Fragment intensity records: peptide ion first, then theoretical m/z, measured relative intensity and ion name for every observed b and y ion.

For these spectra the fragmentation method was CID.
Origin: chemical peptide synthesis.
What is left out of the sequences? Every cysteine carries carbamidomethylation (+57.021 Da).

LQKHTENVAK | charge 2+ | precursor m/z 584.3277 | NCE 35
<pre>
218.150 = 60 y2
242.150 = 300 b2
317.218 = 30 y3
370.245 = 90 b3
399.709 = 110 y7++
426.222 = 10 b7++
431.261 = 120 y4
463.756 = 370 y8++
475.756 = 40 b8++
507.304 = 20 b4
511.275 = 170 b9++
527.786 = 50 y9++
560.304 = 100 y5
608.352 = 30 b5
661.352 = 260 y6
737.394 = 90 b6
798.410 = 999 y7
851.437 = 20 b7
926.505 = 380 y8
950.505 = 110 b8
1021.543 = 110 b9
</pre>

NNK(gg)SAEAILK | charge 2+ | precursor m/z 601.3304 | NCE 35
<pre>
229.093 = 90 b2
260.197 = 140 y2
366.219 = 10 y7++
373.281 = 80 y3
379.675 = 10 b6++
415.194 = 20 b7++
444.318 = 220 y4
471.231 = 260 b3
487.287 = 470 y8++
528.278 = 60 b9++
544.309 = 999 y9++
558.263 = 60 b4
573.361 = 230 y5
629.300 = 50 b5
644.398 = 190 y6
731.430 = 749 y7
758.343 = 120 b6
829.380 = 60 b7
942.464 = 120 b8
973.568 = 220 y8
1055.548 = 140 b9
1087.611 = 30 y9
</pre>

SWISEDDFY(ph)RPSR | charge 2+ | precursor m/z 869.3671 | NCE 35
<pre>
274.119 = 320 b2
359.204 = 300 y3
387.203 = 130 b3
453.205 = 200 y6++
474.235 = 70 b4
510.719 = 220 y7++
515.305 = 130 y4
568.232 = 220 y8++
603.277 = 140 b5
632.753 = 80 y9++
676.269 = 959 y10++
690.269 = 50 b10++
718.304 = 140 b6
732.811 = 999 y11++
738.795 = 80 b11++
758.335 = 270 y5
782.311 = 50 b12++
825.851 = 370 y12++
833.331 = 350 b7
905.403 = 999 y6
980.400 = 50 b8
1020.430 = 789 y7
1135.457 = 340 y8
1223.429 = 20 b9
1264.499 = 70 y9
1351.531 = 260 y10
1379.530 = 280 b10
1464.615 = 50 y11
1563.615 = 60 b12
</pre>

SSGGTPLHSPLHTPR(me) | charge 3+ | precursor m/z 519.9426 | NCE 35
<pre>
175.071 = 60 b2
189.135 = 20 y1
262.651 = 20 y4++
286.187 = 30 y2
289.114 = 20 b4
367.719 = 20 y6++
387.235 = 50 y3
390.162 = 70 b5
411.235 = 60 y7++
461.225 = 30 b10++
479.764 = 60 y8++
487.215 = 40 b6
524.294 = 20 y4
536.307 = 30 y9++
584.833 = 779 y10++
586.296 = 60 b12++
635.357 = 80 y11++
636.820 = 20 b13++
637.378 = 20 y5
663.867 = 130 y12++
692.378 = 999 y13++
734.431 = 30 y6
735.894 = 100 y14++
737.358 = 10 b8
821.463 = 30 y7
1034.526 = 20 b11
</pre>

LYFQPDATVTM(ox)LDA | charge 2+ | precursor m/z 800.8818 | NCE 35
<pre>
277.155 = 120 b2
318.166 = 80 y3
424.223 = 190 b3
465.201 = 70 y4
552.282 = 619 b4
566.249 = 579 y5
649.334 = 90 b5
665.317 = 320 y6
764.361 = 220 b6
766.365 = 490 y7
835.398 = 599 b7
837.402 = 100 y8
936.446 = 290 b8
952.429 = 20 y9
1035.515 = 749 b9
1049.482 = 999 y10
1136.562 = 100 b10
1177.541 = 230 y11
1283.598 = 260 b11
1324.609 = 10 y12
1396.682 = 110 b12
</pre>

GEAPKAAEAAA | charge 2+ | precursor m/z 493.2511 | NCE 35
<pre>
161.092 = 35 y2
187.071 = 35 b2
258.108 = 53 b3
355.161 = 35 b4
364.701 = 35 y8++
400.219 = 123 y9++
413.209 = 210 b9++
448.727 = 999 b10++
625.330 = 35 b7
728.394 = 123 y8
754.373 = 53 b8
799.431 = 53 y9
825.410 = 245 b9
896.447 = 18 b10
</pre>

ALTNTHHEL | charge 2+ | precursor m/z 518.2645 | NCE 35
<pre>
185.128 = 110 b2
261.145 = 30 y2
268.135 = 30 y4++
286.176 = 70 b3
375.680 = 40 y6++
388.196 = 60 b7++
398.203 = 160 y3
400.219 = 30 b4
426.204 = 999 y7++
452.717 = 819 b8++
482.746 = 310 y8++
501.267 = 200 b5
535.262 = 140 y4
636.310 = 150 y5
638.326 = 90 b6
750.353 = 240 y6
775.385 = 190 b7
851.401 = 480 y7
</pre>

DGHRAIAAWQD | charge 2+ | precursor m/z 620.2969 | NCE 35
<pre>
262.103 = 110 y2
310.115 = 10 b3
396.709 = 30 b8++
448.183 = 210 y3
466.216 = 40 b4
489.749 = 160 b9++
519.220 = 90 y4
534.273 = 100 y9++
537.253 = 40 b5
553.778 = 999 b10++
562.783 = 160 y10++
590.257 = 180 y5
650.337 = 330 b6
703.341 = 30 y6
721.374 = 260 b7
774.378 = 30 y7
792.411 = 470 b8
930.479 = 30 y8
978.490 = 390 b9
</pre>

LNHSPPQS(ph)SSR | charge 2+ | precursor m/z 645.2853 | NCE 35
<pre>
262.151 = 110 y2
275.143 = 30 b5++
349.183 = 30 y3
365.193 = 250 b3
387.698 = 30 b7++
452.225 = 689 b4
463.192 = 50 y8++
531.722 = 420 y9++
549.278 = 150 b5
558.229 = 110 b10++
588.743 = 410 y10++
644.240 = 30 y5
646.331 = 40 b6
741.293 = 569 y6
774.389 = 60 b7
838.345 = 999 y7
925.378 = 180 y8
1062.436 = 20 y9
1115.452 = 20 b10
1176.479 = 10 y10
</pre>

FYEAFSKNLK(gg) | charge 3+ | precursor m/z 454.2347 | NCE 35
<pre>
244.645 = 10 y3++
261.156 = 330 y1
308.692 = 20 y4++
311.139 = 330 b2
352.208 = 50 y5++
374.240 = 90 y2
425.743 = 999 y6++
440.182 = 140 b3
461.261 = 40 y7++
488.283 = 140 y3
494.232 = 60 b8++
511.219 = 140 b4
525.783 = 410 y8++
550.774 = 120 b9++
607.314 = 280 y9++
616.378 = 70 y4
658.287 = 80 b5
703.410 = 140 y5
745.319 = 20 b6
850.478 = 50 y6
873.414 = 10 b7
921.515 = 10 y7
987.457 = 20 b8
</pre>

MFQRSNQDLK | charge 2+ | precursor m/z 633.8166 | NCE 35
<pre>
260.197 = 290 y2
279.116 = 20 b2
375.224 = 30 y3
430.733 = 20 y7++
446.708 = 10 b7++
494.762 = 50 y8++
503.282 = 280 y4
504.222 = 150 b8++
560.764 = 130 b9++
563.276 = 40 b4
568.296 = 40 y9++
617.325 = 40 y5
650.308 = 10 b5
704.357 = 40 y6
764.351 = 50 b6
860.458 = 30 y7
892.409 = 60 b7
988.517 = 30 y8
1007.436 = 999 b8
1120.520 = 240 b9
</pre>

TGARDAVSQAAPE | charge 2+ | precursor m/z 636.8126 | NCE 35
<pre>
245.113 = 450 y2
316.150 = 40 y3
479.241 = 30 b10++
515.246 = 120 y5
563.286 = 30 b12++
602.278 = 60 y6
671.347 = 80 b7
758.379 = 10 b8
886.438 = 40 b9
887.411 = 10 y9
957.475 = 70 b10
1028.512 = 999 b11
</pre>